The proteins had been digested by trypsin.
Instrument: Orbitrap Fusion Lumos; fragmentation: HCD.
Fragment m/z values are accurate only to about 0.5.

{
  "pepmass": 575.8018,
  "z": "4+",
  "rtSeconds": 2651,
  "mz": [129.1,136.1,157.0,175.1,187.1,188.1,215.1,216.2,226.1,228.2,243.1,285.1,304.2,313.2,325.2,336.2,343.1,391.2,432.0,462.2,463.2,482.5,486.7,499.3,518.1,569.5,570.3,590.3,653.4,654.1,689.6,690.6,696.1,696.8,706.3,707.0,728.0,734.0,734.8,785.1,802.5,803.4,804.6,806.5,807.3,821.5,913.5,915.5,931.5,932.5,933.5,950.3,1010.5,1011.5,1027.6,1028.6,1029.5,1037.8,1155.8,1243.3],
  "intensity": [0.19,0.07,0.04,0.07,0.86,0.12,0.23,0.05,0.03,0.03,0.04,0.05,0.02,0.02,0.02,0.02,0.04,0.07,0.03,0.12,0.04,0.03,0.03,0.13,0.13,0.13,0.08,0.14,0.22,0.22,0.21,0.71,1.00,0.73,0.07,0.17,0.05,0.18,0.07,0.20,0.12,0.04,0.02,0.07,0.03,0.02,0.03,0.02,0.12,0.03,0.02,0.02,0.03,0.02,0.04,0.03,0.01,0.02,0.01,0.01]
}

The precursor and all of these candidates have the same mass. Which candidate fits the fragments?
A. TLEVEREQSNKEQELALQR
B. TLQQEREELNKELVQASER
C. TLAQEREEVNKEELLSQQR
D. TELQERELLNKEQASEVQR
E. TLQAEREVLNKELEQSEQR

B, TLQQEREELNKELVQASER. Matched fragment ions of the b and y series: 6 for A, 15 for B, 6 for C, 8 for D and 9 for E.

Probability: 99%
Fragment ions:
157.0	y1-H2O+
175.1	y1+
187.1	a2+
215.1	b2+
304.2	y2+
325.2	b3-H2O+
343.1	b3+
391.2	y3+
462.2	y4+
463.2	y4+ isotope
590.3	y5+
653.4	y16+++
696.1	y17+++
734.0	y18+++
802.5	y7+
803.4	y7+ isotope
806.5	b13++
913.5	y8-H2O+
915.5	y15++
931.5	y8+
932.5	y8+ isotope